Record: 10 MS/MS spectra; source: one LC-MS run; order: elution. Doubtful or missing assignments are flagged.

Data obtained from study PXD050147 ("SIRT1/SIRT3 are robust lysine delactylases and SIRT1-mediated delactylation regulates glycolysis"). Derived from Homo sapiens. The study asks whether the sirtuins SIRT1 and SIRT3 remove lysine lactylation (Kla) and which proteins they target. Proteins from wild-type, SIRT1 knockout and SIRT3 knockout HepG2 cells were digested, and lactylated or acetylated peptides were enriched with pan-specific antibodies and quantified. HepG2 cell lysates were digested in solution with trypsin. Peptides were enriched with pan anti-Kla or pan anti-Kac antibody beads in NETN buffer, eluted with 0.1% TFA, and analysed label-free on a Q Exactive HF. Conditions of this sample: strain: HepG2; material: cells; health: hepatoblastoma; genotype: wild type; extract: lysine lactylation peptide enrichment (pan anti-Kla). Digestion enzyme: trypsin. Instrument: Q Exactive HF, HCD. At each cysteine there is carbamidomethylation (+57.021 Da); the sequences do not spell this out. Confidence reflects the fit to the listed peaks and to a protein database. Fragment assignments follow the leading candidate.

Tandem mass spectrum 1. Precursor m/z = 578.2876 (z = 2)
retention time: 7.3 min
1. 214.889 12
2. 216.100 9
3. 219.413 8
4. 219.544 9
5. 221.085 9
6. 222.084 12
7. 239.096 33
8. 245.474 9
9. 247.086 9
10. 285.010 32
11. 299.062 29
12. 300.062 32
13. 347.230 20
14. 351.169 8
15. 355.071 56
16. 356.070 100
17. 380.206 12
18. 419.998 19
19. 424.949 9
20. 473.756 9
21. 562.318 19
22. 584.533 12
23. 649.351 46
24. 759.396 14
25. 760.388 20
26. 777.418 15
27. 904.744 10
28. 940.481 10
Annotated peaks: 347.23 y2, 562.32 y4, 649.35 y5, 777.42 y6, 940.48 y7, 216.10 b3, 759.40 y6-H2O, 760.39 y6-NH3, 380.21 y6-H2O^2+
Candidate: ASGYQSSQK[Lactyl]K, 70% / other, 30%

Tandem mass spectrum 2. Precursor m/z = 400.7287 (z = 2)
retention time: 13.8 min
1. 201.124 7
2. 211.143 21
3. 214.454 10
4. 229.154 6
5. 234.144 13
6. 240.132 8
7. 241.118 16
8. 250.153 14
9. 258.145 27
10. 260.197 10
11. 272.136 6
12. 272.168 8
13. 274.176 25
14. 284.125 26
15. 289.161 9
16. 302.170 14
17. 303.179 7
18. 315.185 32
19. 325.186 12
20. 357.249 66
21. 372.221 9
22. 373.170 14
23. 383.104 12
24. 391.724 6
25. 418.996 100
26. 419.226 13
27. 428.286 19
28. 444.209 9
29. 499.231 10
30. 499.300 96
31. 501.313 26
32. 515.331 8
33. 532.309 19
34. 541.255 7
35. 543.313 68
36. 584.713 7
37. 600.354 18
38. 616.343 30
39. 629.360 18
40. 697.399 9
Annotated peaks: 260.20 y2, 357.25 y3, 428.29 y4, 543.31 y5, 372.22 y6^2+, 258.15 b2, 373.17 b3, 444.21 b4, 541.26 b5, 240.13 b2-H2O, 241.12 b2-NH3, 391.72 prec-H2O^2+, 284.13 internal DAP
Candidate: GK[Lactyl]DAPIK, 90%
Calculated mass: 799.4440 Da | Mass error: -1.4 ppm | Order not fixed by the main ion series: I6-K7

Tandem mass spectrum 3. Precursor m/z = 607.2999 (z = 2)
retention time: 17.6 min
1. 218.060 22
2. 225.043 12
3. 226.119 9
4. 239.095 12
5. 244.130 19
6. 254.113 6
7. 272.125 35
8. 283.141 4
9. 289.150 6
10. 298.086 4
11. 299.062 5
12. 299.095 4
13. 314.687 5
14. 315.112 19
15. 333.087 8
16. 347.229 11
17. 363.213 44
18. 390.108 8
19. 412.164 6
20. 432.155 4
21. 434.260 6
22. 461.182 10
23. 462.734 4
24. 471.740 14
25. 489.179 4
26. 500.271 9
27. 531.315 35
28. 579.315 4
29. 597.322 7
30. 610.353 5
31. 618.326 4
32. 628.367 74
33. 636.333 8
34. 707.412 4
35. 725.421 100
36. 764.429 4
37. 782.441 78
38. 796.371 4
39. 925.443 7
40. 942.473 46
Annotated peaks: 347.23 y2, 434.26 y3, 531.32 y4, 628.37 y5, 314.69 y5^2+, 725.42 y6, 363.21 y6^2+, 782.44 y7, 942.47 y8, 471.74 y8^2+, 272.13 b3, 432.16 b4, 489.18 b5, 610.35 y5-H2O, 707.41 y6-H2O, 764.43 y7-H2O, 925.44 y8-NH3, 462.73 y8-H2O^2+, 254.11 b3-H2O, 244.13 a3, 461.18 a5, 218.06 internal CG, 315.11 internal CGP, 412.16 internal CGPP, 579.32 internal PPPSK[Lactyl]
Candidate: DGVCGPPPSK[Lactyl]K, 85% / other, 15%
Calculated mass: 1212.5809 Da | Mass error: +3.6 ppm | Order not fixed by the main ion series: D1-V3, K10-K11

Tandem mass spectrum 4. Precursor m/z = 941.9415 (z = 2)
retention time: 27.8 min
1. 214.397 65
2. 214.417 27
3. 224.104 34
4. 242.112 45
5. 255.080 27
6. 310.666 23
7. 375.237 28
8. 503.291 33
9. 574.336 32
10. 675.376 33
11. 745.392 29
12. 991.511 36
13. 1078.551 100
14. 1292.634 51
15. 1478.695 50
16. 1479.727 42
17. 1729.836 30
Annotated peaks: 375.24 y2, 503.29 y3, 574.34 y4, 675.38 y5, 991.51 y8, 1078.55 y9, 1292.63 y11, 1478.70 y13, 242.11 b3, 224.10 b3-H2O
Candidate: GPSYGEDVSNTTTAQK[Lactyl]R, 90%
Calculated mass: 1881.8704 Da | Mass error: -1.1 ppm | Order not fixed by the main ion series: G1-S3, G5-E6, D7-V8, N10-T12, K16-R17

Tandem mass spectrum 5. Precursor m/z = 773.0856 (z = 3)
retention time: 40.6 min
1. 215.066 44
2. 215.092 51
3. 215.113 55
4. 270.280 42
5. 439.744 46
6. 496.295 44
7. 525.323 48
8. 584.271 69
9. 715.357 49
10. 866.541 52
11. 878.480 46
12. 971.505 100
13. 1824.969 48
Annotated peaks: 971.51 y8, 525.32 b4, 878.48 b7, 439.74 b7^2+, 496.30 b8^2+
Candidate: K[Lactyl]RPAPQQIQQVQQQAVQNR, 35% / other, 65%

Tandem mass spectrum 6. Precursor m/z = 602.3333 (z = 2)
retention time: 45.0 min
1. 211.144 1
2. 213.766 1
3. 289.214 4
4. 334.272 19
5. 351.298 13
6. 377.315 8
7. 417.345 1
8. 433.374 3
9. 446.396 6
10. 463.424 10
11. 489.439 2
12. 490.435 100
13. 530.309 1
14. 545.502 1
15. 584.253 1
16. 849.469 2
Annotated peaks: 849.47 y8, 530.31 y10^2+
Candidate: GSPLASISK[Lactyl]SGK, 20% / GSPLASISKSGK[Lactyl], 15% / other, 65%

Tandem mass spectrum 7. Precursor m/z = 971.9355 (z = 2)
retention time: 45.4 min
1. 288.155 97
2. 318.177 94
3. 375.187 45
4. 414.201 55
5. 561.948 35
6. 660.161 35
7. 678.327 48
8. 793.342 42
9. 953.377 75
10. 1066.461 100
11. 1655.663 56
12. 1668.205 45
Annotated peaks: 318.18 y3, 678.33 y6, 793.34 y7, 953.38 y8, 1066.46 y9, 288.16 b2, 375.19 b3, 414.20 b4-H2O
Candidate: SK[Lactyl]SGSEEVLCDSCIGNK picked at isotope +1, 40% / other, 60%

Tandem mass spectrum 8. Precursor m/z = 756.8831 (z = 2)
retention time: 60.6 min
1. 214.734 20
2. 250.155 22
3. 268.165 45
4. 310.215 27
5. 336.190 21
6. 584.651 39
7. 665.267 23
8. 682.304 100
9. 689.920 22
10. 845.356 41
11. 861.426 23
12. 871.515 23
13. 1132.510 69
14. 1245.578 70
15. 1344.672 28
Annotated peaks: 682.30 y5, 845.36 y6, 1132.51 y8, 1245.58 y9, 1344.67 y10, 268.17 b3, 665.27 y5-NH3, 250.16 b3-H2O, 310.22 internal PVL
Candidate: APVLSK[Lactyl]YPYSCR, 40% / other, 60%

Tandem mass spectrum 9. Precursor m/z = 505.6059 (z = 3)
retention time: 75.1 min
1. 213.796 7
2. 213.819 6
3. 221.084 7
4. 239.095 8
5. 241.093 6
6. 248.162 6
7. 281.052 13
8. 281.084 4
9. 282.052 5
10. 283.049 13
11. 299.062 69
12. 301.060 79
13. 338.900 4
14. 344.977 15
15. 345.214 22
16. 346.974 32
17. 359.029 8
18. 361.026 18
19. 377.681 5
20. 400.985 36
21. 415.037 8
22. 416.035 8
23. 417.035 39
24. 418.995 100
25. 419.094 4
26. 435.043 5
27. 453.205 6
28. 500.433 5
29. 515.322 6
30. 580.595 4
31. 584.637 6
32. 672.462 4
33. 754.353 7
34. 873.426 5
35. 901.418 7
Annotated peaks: 248.16 y2, 345.21 y3, 515.32 y5, 453.21 b3, 754.35 b6, 377.68 b6^2+, 901.42 b7, 873.43 a7
Candidate: K[Lactyl]DHPFGFVAVPTK, 35% / other, 65%

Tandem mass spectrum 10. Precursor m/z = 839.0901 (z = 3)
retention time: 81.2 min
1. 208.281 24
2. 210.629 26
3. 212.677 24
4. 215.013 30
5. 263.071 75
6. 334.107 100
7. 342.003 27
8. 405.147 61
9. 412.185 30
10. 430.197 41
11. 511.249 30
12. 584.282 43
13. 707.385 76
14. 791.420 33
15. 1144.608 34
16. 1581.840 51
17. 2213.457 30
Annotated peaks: 1144.61 y10, 707.39 y13^2+, 1581.84 y15, 791.42 y15^2+, 263.07 b2, 334.11 b3, 405.15 b4, 430.20 internal PGTSS
Candidate: DM[Oxidation]AAPGTSSVPAPTAGNAEK[Lactyl]LEIAK picked at isotope +1, 30% / DM[Oxidation]AAPGTSSVPAPTAGNAEKLEIAK[Lactyl] picked at isotope +1, 10% / other, 60%